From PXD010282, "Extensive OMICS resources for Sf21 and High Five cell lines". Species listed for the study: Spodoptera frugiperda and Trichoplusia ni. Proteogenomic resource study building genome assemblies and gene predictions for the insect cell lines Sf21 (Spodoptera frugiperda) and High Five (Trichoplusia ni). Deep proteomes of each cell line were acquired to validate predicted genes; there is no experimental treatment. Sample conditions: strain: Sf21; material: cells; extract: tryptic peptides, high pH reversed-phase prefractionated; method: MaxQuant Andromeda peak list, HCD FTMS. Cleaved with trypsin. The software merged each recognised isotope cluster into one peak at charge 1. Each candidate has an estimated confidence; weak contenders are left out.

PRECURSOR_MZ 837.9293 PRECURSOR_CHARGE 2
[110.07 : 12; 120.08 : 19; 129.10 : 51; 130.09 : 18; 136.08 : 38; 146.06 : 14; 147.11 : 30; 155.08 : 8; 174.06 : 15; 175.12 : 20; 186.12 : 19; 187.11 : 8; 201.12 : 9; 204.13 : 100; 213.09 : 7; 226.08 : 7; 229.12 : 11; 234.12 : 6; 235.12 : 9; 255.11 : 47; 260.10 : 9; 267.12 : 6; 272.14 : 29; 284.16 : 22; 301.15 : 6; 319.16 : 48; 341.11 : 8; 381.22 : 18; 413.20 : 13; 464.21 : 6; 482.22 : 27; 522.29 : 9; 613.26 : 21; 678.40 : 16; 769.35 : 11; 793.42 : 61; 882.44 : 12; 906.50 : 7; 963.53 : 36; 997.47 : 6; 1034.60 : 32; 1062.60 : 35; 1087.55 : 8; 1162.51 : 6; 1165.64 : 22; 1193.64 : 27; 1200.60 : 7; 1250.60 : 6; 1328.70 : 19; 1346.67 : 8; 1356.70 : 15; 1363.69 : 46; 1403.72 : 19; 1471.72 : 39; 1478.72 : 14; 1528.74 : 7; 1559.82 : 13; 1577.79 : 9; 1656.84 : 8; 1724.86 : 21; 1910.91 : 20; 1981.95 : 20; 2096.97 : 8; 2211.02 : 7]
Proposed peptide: DRPPLVDIGVMYDGK
Confidence in the match: very high, 99%
Also possible: none
Modified residues: none; Molecular formula: C74H119N19O23S; Calculated mass: 1673.8447 Da; Error: -0.4 ppm; Matched intensity: 69%; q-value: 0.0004; Source protein: DENN domain-containing protein Crag isoform X1 (LOC118274167, A0A9R0DBY9); Residues: 90-104; Organism: Spodoptera frugiperda; Precursor neutral mass: 1673.844 Da; Order not fixed by the main ion series: P3-V6
Fragment assignments: 129.10 [y1-H2O], 130.09 [y1-NH3], 136.08 [Imm-Y], 147.11 [y1], 186.12 [y2-H2O], 187.11 [y2-NH3], 201.12 [int(DI-CO)], 204.13 [y2], 229.12 [int(DI)], 255.11 [b2-NH3], 272.14 [b2], 301.15 [y3-H2O], 319.16 [y3], 464.21 [y4-H2O], 482.22 [y4], 522.29 [int(PPLVD)], 613.26 [y5], 678.40 [b6], 769.35 [y7], 793.42 [b7], 882.44 [y8], 906.50 [b8], 963.53 [b9], 997.47 [y9], 1034.60 [a10], 1062.60 [b10], 1165.64 [a11], 1193.64 [b11], 1328.70 [a12], 1356.70 [b12], 1403.72 [y13], 1471.72 [b13], 1528.74 [b14], 1559.82 [y14]